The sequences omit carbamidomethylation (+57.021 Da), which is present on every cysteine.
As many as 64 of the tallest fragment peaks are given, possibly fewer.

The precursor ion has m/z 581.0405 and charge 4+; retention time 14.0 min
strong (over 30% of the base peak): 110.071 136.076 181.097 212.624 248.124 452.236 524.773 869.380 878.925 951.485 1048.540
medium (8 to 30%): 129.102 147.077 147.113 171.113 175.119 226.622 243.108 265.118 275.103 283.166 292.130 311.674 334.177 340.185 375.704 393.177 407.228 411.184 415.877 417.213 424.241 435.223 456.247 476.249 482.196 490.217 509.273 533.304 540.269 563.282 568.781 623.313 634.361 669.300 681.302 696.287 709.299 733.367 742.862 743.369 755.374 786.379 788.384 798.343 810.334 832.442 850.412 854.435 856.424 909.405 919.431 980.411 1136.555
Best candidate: RGTHLGGASGQGGHPPGYTSLASR
Probability: 0.99
Not ruled out: -
Modified residues: none; Calculated monoisotopic mass: 2320.1421 Da; Error: -4.0 ppm; Intensity explained: 53%; Bonds covered: 13 of 23; Organism: Bos taurus; Neutral mass: 2320.133 Da; Order taken from the database: R1-H4, G10-G12, G17-T19, S20-S23
Assigned peaks:
175.119: y1
533.304: y5
854.435: y8
951.485: y9
476.249: y9^2
1048.540: y10
524.773: y10^2
742.862: y15^2
786.379: y16^2
850.412: y18^2
878.925: y19^2
452.236: b4
226.622: b4^2
283.166: b5^2
311.674: b6^2
340.185: b7^2
375.704: b8^2
540.269: b12^2
1136.555: b13
568.781: b13^2
733.367: b8-NH3
424.241: a4
171.113: internal-LG
243.108: internal-GQG
265.118: internal-YT
110.071: H immonium
136.076: Y immonium
743.369: y15^2 isotope
Likely interfering peptide: YQAECSQFK (2+, m/z 580.75): y1 147.113, b2 292.130, y4 509.273, y5 669.300, y6 798.343, y7 869.380

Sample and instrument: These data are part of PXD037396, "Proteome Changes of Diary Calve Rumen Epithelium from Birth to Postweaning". Biological source: Bos taurus. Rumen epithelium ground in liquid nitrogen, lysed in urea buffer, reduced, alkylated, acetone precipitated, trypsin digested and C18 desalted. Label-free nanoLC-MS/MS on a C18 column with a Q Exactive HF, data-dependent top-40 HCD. Recorded for this sample: strain: Holstein; material: rumen epithelium. Enzymatic digestion was performed using trypsin. Instrument: Q Exactive HF; fragmentation: HCD.